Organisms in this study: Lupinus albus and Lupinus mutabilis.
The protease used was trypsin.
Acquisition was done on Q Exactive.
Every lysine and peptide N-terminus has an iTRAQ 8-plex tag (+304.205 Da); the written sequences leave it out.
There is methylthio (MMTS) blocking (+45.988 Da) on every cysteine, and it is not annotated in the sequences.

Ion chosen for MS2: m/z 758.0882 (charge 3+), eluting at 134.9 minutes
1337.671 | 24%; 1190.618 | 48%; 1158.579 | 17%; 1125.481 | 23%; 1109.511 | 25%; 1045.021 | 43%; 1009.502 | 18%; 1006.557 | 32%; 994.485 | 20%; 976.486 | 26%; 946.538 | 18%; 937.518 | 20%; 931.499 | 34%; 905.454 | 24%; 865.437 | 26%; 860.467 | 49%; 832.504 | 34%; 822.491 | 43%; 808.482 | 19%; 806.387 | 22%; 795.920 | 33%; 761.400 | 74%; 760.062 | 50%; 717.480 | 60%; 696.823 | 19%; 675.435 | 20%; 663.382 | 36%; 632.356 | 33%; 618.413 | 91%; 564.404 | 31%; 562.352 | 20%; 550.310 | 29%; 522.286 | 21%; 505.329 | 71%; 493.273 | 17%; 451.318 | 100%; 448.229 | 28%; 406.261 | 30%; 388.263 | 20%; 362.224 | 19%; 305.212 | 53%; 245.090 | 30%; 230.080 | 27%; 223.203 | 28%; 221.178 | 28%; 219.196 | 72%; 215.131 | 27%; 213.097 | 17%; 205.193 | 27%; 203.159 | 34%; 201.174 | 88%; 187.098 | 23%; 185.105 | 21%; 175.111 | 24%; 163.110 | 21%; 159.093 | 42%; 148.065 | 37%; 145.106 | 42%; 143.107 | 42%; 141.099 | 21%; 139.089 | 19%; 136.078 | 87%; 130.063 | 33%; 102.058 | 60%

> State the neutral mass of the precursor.
2271.243 Da [(m/z − 1.00728) × 3].

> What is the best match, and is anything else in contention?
{"TVLVDNEDFLKELE": "firm"}

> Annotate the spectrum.
305.21 (cleaved tag); 406.26 (b_1); 505.33 (b_2); 618.41 (b_3); 717.48 (b_4); 822.49 (y_4); 832.50 (b_5); 946.54 (b_6); 1006.56 (b_12 2+); 1190.62 (b_8); 1337.67 (b_9)

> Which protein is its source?
Lactoylglutathione lyase (Lalb_Chr20g0118731, A0A6A4NH67, Lupinus albus), residues 274 to 287; the same sequence is also encoded elsewhere (other genes: 2).

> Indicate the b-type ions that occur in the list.
b1, b2, b3, b4, b5, b6, b8, b9 and b12.